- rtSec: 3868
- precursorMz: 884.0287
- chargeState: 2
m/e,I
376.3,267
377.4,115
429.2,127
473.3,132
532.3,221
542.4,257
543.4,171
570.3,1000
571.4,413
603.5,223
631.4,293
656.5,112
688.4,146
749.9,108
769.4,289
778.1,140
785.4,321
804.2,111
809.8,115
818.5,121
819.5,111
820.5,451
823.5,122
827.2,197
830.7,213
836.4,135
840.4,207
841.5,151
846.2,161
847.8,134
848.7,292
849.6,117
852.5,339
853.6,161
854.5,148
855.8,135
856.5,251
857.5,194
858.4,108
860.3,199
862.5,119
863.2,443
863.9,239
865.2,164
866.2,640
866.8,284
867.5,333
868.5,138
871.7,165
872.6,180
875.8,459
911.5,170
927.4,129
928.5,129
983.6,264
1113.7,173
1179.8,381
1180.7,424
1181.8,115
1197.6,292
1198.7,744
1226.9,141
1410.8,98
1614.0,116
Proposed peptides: {"[+229.1629]-QAIINAAASQPPK[+229.1629]": "high"}
PTMs: a TMT 6/10/11-plex tag on the N-terminus and a TMT 6/10/11-plex tag on K13 | Calculated mass: 1766.0456 Da | Mass error: -1.6 ppm | Bonds covered: 9 of 12 | Taxon: Homo sapiens | Stretches of unproven order: Q1-A2, I4-N5, S9-Q10
Explained peaks:
376.3: y1
429.2: b2
473.3: y2
542.4: b3
570.3: y3
571.4: y3 iso1
769.4: b5
785.4: y5
823.5: b6-NH3
840.4: b6
856.5: y6
875.8: parent-NH3 2+
911.5: b7
927.4: y7
1197.6: b10

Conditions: The sample material stems from Homo sapiens. Experimental condition: fraction: 18. Enzymatic digestion was performed using trypsin. Acquisition: CID on Orbitrap Fusion Lumos. Fragment m/z values are accurate only to about 0.5.